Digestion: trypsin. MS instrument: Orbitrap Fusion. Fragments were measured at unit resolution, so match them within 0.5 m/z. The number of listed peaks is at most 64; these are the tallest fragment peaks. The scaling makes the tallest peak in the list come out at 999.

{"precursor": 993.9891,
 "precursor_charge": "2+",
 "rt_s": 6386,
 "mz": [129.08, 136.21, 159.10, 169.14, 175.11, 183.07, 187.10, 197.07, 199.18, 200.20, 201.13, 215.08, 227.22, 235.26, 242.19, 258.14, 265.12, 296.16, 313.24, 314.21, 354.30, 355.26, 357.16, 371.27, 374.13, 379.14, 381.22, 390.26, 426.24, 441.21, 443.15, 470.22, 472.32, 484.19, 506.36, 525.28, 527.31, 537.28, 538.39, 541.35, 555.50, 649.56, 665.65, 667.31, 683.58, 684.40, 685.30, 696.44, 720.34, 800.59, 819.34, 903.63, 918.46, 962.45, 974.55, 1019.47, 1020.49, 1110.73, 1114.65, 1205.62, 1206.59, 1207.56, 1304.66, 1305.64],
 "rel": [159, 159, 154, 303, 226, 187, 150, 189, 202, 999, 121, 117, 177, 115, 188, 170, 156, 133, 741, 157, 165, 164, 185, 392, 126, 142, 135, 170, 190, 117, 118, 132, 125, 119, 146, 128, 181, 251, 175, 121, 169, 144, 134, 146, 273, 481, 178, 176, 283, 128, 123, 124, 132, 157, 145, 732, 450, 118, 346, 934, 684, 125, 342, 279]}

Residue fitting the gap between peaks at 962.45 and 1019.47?
The gap equals 57.02 and corresponds to glycine (G), which has a residue mass of 57.02.

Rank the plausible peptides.
AQLLQEVWGYDFFGGTR 99%

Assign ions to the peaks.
{"200.20": "b2", "1205.62": "y10", "313.24": "b3", "1019.47": "y9", "1206.59": "y10 M+1", "684.40": "y6", "1020.49": "y9 M+1", "1304.66": "y11", "1305.64": "y11 M+1", "537.28": "y5", "175.11": "y1", "426.24": "b4", "183.07": "b2-NH3", "685.30": "y6 M+1", "390.26": "y4", "136.21": "imm(Y)", "962.45": "y8", "159.10": "imm(W)", "296.16": "b3-NH3"}

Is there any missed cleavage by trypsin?
The peptide contains none.